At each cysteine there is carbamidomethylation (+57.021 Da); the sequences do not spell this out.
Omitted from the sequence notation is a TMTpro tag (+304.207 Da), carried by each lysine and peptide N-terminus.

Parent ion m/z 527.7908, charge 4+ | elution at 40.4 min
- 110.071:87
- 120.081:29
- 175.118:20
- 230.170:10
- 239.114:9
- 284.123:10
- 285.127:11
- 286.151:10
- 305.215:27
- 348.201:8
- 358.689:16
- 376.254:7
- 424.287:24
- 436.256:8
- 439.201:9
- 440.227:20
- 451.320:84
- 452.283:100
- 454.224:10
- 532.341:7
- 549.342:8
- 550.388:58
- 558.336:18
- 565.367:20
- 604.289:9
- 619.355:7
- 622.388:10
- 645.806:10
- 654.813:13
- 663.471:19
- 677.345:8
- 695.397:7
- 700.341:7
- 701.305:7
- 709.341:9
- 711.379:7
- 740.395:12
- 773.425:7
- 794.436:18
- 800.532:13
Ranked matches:
1) FLGGDM[+15.9949]EHTHLVK - 99%
Molecular formula: C82[13C]14H152N20[15N]4O26S
Precursor error: -1.9 ppm
Share of listed intensity explained: 68%
Cleavages seen: 9 of 12
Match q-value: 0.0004
Protein match: Protein Red (IK, Q13123)
Species: Homo sapiens
Residues whose order the peaks leave open: G4-D5, M6-H8
Annotated peaks: 451.320 [y1]; 550.388 [y2]; 663.471 [y3]; 800.532 [y4]; 452.283 [b1]; 565.367 [b2]; 622.388 [b3]; 794.436 [b5]; 604.289 [b8^2]; 654.813 [b9^2]; 645.806 [b9-H2O^2]; 424.287 [a1]; 239.114 [int. HT]; 110.071 [imm H]; 120.081 [imm F]; 305.215 [intact tag]

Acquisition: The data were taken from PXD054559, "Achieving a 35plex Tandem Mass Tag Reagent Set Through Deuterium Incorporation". Taxon: Homo sapiens. Sample details: material: cells. enzyme=trypsin. The method of fragmentation was HCD.